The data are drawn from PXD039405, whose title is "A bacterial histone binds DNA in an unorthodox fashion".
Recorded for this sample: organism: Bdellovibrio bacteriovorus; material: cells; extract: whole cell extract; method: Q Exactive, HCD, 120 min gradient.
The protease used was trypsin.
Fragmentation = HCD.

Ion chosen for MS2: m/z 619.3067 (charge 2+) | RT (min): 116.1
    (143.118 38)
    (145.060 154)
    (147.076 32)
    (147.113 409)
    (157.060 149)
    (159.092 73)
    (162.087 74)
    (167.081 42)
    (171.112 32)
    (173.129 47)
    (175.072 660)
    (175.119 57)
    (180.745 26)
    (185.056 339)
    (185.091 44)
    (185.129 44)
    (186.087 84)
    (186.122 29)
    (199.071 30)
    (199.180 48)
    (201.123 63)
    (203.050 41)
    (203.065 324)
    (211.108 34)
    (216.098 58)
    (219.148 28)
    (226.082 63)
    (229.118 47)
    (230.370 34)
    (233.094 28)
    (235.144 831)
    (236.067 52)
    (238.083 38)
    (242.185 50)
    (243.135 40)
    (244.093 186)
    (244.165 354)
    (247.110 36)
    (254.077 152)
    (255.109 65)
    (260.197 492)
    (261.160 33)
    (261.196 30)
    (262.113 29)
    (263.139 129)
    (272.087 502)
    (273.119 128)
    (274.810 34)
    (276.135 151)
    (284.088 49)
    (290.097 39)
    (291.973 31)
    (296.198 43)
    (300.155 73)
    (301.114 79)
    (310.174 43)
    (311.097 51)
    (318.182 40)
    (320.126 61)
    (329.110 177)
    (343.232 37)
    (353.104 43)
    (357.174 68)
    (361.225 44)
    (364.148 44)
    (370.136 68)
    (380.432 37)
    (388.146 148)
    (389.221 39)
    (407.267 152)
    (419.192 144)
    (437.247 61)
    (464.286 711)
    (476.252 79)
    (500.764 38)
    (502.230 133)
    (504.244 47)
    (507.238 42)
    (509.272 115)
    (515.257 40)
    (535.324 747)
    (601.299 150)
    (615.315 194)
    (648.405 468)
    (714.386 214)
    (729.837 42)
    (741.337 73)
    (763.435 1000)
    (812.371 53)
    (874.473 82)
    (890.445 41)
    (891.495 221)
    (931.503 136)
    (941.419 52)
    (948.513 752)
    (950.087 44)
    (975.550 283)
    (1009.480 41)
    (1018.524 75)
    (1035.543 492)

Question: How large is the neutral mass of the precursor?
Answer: Computed: 1236.599 Da. Method: (m/z − 1.00728) × 2.

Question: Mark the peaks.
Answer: 763.435 [y7] | 948.513 [y9] | 535.324 [y5] | 464.286 [y4] | 175.072 [a2] | 272.087 [b3-H2O] | 260.197 [y2] | 1035.543 [y10] | 648.405 [y6] | 147.113 [y1] | 185.056 [b2-H2O] | 203.065 [b2] | 891.495 [y8] | 244.093 [internal QD] | 329.110 [b4-H2O] | 145.060 [internal SG] | 407.267 [y3] | 276.135 [internal AGF] | 388.146 [internal SGQD] | 273.119 [internal SGQ] | 509.272 [y10-H2O^2] | 186.087 [internal GQ] | 874.473 [y8-NH3] | 301.114 [internal GQD] | 1018.524 [y10-NH3] | 300.155 [internal DLA] | 357.174 [internal QDL] | 255.109 [internal SGQ-H2O] | 201.123 [internal DL-CO] | 437.247 [y8-H2O^2] | 216.098 [internal QD-CO] | 242.185 [y2-H2O] | 229.118 [internal DL] | 185.129 [internal LA] | 318.182 [internal GFL] | 290.097 [b3] | 261.160 [internal FL]

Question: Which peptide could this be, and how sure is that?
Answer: DSSGQDLAGFLK (confident)